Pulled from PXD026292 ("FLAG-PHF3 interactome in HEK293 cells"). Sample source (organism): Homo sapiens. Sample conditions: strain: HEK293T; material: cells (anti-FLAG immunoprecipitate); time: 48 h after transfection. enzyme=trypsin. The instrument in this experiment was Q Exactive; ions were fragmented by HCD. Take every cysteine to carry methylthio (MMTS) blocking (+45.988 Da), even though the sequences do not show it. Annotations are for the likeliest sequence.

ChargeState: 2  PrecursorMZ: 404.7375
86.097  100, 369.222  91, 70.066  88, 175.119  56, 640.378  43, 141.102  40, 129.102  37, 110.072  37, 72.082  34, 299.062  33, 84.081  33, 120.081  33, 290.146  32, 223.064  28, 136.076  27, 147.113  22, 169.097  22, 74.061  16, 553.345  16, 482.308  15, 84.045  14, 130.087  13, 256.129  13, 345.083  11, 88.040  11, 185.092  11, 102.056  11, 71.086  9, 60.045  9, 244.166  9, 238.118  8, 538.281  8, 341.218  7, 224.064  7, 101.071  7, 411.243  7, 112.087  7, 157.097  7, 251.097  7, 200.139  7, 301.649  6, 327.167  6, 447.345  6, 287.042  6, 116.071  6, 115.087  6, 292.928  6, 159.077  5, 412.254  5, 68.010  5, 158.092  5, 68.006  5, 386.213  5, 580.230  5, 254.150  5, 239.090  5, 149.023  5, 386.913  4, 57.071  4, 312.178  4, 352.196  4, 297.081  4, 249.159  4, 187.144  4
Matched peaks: {"175.119": "y(1)", "369.222": "y(3)", "482.308": "y(4)", "553.345": "y(5)", "640.378": "y(6)", "169.097": "b(2)", "256.129": "b(3)", "327.167": "b(4)", "158.092": "y(1)-NH3", "352.196": "y(3)-NH3", "312.178": "y(6)-NH3 2+", "238.118": "b(3)-H2O", "141.102": "a(2)", "157.097": "internal PS-CO", "159.077": "internal SA", "185.092": "internal PS", "60.045": "imm S", "70.066": "imm P", "86.097": "imm L/I", "112.087": "imm R-NH3"}
Candidate: APSALPPR, 0.99
Modified residues: none
Formula: C36H61N11O10
Theoretical neutral mass: 807.4603 Da
Mass error: +0.2 ppm
Protein: OTU domain-containing protein 4 (OTUD4, Q01804)
Position in protein: 373-380
Protein's organism: Homo sapiens